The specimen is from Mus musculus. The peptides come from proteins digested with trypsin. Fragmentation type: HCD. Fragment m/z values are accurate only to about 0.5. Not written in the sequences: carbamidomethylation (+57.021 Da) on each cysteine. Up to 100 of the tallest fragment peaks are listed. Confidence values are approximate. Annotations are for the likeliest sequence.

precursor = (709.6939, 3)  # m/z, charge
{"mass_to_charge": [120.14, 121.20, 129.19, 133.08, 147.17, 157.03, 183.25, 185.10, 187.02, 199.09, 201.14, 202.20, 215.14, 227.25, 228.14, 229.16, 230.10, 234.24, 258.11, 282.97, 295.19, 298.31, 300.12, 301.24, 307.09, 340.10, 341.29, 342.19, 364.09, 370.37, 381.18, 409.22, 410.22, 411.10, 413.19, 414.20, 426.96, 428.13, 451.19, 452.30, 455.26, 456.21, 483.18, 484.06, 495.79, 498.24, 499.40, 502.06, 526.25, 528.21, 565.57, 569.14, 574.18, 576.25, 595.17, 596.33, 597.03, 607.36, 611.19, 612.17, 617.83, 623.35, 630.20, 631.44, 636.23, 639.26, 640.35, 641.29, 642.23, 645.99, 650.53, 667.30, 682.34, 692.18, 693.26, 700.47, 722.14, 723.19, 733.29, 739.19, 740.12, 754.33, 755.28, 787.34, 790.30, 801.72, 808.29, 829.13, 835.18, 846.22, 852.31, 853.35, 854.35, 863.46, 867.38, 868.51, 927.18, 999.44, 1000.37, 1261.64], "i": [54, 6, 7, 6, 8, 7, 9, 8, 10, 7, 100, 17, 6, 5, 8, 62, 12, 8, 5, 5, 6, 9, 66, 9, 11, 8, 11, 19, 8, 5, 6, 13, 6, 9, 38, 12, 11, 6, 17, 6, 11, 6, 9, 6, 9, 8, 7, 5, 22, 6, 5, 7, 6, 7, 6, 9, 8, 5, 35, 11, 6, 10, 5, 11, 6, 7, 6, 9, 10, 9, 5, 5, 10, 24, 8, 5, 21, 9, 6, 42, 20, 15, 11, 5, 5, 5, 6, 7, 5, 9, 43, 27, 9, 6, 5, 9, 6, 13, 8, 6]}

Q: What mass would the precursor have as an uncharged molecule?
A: Evaluating 3 × (m/z − 1.00728) gives 2126.060 Da.

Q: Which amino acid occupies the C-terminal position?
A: Lysine (K)

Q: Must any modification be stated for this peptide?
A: No modification to report.

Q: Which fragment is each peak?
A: 147.17 y1, 307.09 y2, 364.09 y3, 451.19 y4, 611.19 y5, 739.19 y6, 852.31 y7, 999.44 y8, 229.16 b2, 300.12 b3, 413.19 b4, 526.25 b5, 641.29 b6, 754.33 b7, 623.35 b6-H2O, 201.14 a2, 498.24 a5, 120.14 F immonium, 414.20 b4 M+1, 452.30 y4 M+1, 612.17 y5 M+1, 740.12 y6 M+1, 853.35 y7 M+1, 1000.37 y8 M+1

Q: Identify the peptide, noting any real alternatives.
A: DIALLDLINFFIQCSGCK
Estimated confidence: 0.99

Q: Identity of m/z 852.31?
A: Peak at m/z 852.31, assigned y7: the last 7 residues (IQCSGCK), charge 1+.

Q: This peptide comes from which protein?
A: Cohesin subunit SA-2 (Stag2, O35638), residues 111 to 128.

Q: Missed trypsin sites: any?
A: No, none.